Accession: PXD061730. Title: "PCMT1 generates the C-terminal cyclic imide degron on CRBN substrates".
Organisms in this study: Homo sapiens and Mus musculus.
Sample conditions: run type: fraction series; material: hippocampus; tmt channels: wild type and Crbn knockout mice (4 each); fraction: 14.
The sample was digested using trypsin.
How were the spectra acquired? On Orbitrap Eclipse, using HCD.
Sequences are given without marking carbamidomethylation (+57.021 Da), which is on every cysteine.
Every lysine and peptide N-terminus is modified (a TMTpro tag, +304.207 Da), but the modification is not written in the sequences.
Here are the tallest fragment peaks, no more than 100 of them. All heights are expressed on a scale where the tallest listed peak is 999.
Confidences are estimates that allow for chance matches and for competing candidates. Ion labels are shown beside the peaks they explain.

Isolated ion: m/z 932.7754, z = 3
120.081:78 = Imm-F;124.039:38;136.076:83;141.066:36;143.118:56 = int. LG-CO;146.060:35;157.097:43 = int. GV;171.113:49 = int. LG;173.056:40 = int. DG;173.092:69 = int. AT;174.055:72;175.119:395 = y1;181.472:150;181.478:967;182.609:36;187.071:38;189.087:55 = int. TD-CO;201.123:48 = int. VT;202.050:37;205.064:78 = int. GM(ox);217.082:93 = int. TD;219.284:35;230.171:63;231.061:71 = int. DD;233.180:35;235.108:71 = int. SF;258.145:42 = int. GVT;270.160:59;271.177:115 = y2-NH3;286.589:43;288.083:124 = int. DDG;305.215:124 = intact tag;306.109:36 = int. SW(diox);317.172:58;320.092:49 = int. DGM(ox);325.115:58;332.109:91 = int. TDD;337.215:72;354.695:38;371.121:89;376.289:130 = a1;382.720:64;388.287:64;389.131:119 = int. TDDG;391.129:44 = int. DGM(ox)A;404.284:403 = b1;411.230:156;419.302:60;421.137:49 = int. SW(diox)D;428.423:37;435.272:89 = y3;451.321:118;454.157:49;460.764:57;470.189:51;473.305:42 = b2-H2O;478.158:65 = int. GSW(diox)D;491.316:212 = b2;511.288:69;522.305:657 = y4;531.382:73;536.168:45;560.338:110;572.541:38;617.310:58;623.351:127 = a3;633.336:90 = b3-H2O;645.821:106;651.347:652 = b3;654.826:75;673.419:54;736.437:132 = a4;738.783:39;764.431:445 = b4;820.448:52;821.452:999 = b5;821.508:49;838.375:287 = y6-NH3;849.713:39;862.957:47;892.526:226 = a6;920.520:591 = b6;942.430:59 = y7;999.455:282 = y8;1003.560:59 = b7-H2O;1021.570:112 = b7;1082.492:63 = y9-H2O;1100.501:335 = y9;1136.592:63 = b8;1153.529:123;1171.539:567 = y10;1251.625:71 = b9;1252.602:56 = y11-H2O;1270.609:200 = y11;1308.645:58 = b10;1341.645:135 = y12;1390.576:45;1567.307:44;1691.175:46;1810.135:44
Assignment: VSCLGVTDDGM(ox)AVATGSW(diox)DSFLR
How sure: 0.90
PTMs: oxidation on M11 and dioxidation on W18
Formula: C112[13C]7H187N29[15N]2O42S2
Calculated mass: 2795.3067 Da
Residues the ladder does not order: S17-D19, F21-L22